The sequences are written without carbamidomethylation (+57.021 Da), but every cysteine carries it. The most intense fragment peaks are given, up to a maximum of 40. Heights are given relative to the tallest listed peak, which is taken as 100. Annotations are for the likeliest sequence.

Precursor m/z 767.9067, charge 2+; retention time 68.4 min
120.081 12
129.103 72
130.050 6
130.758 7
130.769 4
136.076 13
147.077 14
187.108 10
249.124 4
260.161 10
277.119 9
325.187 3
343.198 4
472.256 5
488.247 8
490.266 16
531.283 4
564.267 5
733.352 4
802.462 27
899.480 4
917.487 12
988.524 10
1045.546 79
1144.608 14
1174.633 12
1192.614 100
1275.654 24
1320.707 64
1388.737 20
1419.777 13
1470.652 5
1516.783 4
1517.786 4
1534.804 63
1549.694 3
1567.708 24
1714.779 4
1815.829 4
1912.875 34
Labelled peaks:
- y1 +Q, 147.077
- y2 +L, 260.161
- y7, 802.462
- y8 +D, 917.487
- y9 +A, 988.524
- y10 +G, 1045.546
- y11 +F, 1192.614
- y12 +K, 1320.707
- y13 +V, 1419.777
- b3 +DVK, 343.198
- b4 +F, 490.266
- b7 +GAD, 733.352
- b11, 1144.608
- b12 +M, 1275.654
- b13 +L, 1388.737
- y1-NH3, 130.050
- y8-H2O, 899.480
- b3-H2O, 325.187
- b4-H2O, 472.256
- a2, 187.108
- parent, 1534.804
- imm(F), 120.081
Ranking:
1. DVKFGADARALMLQ (secure)
Modified residues: none; Molecular formula: C67H111N19O20S; Monoisotopic mass: 1533.7973 Da; Error: +1.0 ppm; Source protein: 60 kDa heat shock protein, mitochondrial (HSPD1, P10809); Location: 29-42; Precursor neutral mass: 1533.799 Da; Stretches of unproven order: A8-L11

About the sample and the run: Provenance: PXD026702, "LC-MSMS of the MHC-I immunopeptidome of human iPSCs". Sampled organism(s): Homo sapiens. Sample conditions: strain: Fibro-iPSC; material: cells; treatment: untreated; extract: MHC class I immunoprecipitation (W6/32). The samples were not digested with a protease. Source instrument: Q Exactive HF.